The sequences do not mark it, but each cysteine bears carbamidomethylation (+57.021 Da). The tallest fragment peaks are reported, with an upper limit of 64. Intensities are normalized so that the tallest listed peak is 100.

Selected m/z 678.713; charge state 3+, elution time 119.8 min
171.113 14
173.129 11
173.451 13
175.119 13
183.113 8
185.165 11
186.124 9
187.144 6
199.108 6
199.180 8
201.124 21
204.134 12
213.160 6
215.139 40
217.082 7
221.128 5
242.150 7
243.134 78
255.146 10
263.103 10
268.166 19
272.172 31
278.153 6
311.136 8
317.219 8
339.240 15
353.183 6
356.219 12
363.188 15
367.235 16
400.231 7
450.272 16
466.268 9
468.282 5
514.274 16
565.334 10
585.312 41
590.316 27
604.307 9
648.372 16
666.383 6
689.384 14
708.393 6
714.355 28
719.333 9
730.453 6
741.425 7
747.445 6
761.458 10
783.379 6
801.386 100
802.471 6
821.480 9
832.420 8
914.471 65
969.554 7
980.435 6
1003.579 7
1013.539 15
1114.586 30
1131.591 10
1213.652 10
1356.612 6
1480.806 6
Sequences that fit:
  LELPTPGLVTVLSEANQPR (very strong)
PTMs: none
Intensity explained: 70%
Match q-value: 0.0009
Organism: Fusobacterium nucleatum
Observed mass: 2033.117 Da
Cleavage: one end was not made by the enzyme
Identified fragments: y7 at 801.386; b2 at 243.134; y8 at 914.471; y5 at 585.312; a2 at 215.139; y2 at 272.172; y10 at 1114.586; y6 at 714.355; int VT at 201.124; int PGL at 268.166; int PGLV at 367.235; y4 at 514.274; y9 at 1013.539; int GL at 171.113; y1 at 175.119; b3 at 356.219; int LV-CO at 185.165; int VT-CO at 173.129; y11 at 1213.652; y2-NH3 at 255.146; int PTPGLV at 565.334; b8 at 821.480; int PTPGL at 466.268; int VT-H2O at 183.113; y3 at 400.231; b10-H2O at 1003.579; int SE at 217.082; b7 at 708.393; int PT at 199.108; int LV at 213.160; y14 at 1480.806; y7-H2O at 783.379; int PTPG at 353.183; int PGLVT at 468.282

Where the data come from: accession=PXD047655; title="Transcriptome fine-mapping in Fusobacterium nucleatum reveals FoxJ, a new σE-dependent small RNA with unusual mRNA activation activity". Sample: Fusobacterium nucleatum subsp. nucleatum ATCC 23726. The digest was prepared with trypsin. Note that the data were acquired on Orbitrap Fusion with HCD fragmentation.